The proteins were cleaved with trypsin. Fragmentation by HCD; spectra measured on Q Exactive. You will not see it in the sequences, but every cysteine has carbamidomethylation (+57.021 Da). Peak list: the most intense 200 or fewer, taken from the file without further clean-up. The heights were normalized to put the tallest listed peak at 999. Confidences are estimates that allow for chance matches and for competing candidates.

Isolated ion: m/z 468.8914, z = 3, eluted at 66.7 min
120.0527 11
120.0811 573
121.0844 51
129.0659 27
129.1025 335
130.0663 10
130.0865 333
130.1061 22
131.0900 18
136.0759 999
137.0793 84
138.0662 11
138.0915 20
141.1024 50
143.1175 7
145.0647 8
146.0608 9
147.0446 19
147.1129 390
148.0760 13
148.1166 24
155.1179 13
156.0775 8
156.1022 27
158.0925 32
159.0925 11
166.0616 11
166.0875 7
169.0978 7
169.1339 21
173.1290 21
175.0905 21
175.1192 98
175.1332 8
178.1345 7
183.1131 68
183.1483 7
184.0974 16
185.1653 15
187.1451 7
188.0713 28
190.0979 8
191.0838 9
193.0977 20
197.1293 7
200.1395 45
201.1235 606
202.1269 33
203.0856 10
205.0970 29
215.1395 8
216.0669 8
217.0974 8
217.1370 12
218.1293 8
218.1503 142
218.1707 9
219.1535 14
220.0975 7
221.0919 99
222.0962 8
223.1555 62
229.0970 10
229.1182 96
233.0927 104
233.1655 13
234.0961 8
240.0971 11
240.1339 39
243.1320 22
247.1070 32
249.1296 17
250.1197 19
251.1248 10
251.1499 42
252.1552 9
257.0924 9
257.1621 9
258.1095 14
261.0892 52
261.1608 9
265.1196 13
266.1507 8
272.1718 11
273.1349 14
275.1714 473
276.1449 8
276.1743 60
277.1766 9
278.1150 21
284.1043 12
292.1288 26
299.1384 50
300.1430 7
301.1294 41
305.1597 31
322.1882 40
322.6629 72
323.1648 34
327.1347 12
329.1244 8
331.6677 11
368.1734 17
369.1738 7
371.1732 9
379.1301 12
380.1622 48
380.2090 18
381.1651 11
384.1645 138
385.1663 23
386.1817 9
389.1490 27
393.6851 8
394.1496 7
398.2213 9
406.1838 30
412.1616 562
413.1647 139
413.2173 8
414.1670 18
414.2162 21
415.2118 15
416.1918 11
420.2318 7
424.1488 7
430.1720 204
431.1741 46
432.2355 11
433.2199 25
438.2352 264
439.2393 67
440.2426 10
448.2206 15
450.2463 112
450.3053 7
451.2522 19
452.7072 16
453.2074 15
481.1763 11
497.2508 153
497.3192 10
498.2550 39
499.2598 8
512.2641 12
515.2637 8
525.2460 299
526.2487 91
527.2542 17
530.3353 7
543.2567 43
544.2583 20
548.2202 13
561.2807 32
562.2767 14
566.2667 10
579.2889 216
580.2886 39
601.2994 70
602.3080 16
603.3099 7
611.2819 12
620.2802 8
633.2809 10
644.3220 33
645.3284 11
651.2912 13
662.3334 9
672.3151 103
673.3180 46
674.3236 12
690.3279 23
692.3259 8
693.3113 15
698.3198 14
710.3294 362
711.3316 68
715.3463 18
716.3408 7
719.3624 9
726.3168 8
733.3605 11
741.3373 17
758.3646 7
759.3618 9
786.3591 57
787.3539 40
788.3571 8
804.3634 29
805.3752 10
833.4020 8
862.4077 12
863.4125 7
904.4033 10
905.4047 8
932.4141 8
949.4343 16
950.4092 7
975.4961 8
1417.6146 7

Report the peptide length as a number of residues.
Peptide length = 11 residues.

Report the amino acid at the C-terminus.
K = lysine.

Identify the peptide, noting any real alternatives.
EYHIFNYYGAK
Assignment confidence: 99%

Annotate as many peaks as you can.
120.08 = immonium F, 121.08 = immonium F 13C, 129.07 = int GA, 129.10 = y1-H2O, 130.09 = y1-NH3, 130.11 = y1-H2O 13C, 131.09 = y1-NH3 13C, 136.08 = immonium Y, 137.08 = immonium Y 13C, 138.09 = y3++, 147.11 = y1, 148.12 = y1 13C, 193.10 = int YG-CO, 200.14 = y2-H2O, 201.12 = y2-NH3, 202.13 = y2-NH3 13C, 218.15 = y2, 219.15 = y2 13C, 221.09 = int YG, 222.10 = int YG 13C, 223.16 = int HI-CO, 233.17 = int IF-CO, 250.12 = int NY-CO, 251.15 = int HI, 252.16 = int HI 13C, 257.16 = y3-H2O, 261.16 = int IF, 265.12 = a2, 273.13 = int YH-CO, 275.17 = y3, 276.17 = y3 13C, 277.18 = y3 13C2, 278.12 = int NY, 292.13 = int YGA, 299.14 = int YY-CO, 300.14 = int YY-CO 13C, 301.13 = int YH, 327.13 = int YY, 393.69 = b6-H2O++, 398.22 = int HIF, 412.16 = b3-H2O, 413.16 = b3-H2O 13C, 414.17 = b3-H2O 13C2, 414.22 = int YHI, 430.17 = b3, 431.17 = b3 13C, 438.24 = y4, 439.24 = y4 13C, 440.24 = y4 13C2, 512.26 = int HIFN, 515.26 = a4, 525.25 = b4-H2O, 526.25 = b4-H2O 13C, 527.25 = b4-H2O 13C2, 543.26 = b4, 544.26 = b4 13C, 561.28 = int YHIF, 601.30 = y5, 602.31 = y5 13C, 603.31 = y5 13C2, 662.33 = a5, 672.32 = b5-H2O, 673.32 = b5-H2O 13C, 674.32 = b5-H2O 13C2, 690.33 = b5, 698.32 = y6-NH3, 715.35 = y6, 786.36 = b6-H2O, 804.36 = b6, 862.41 = y7, 863.41 = y7 13C, 950.41 = b7-NH3, 975.50 = y8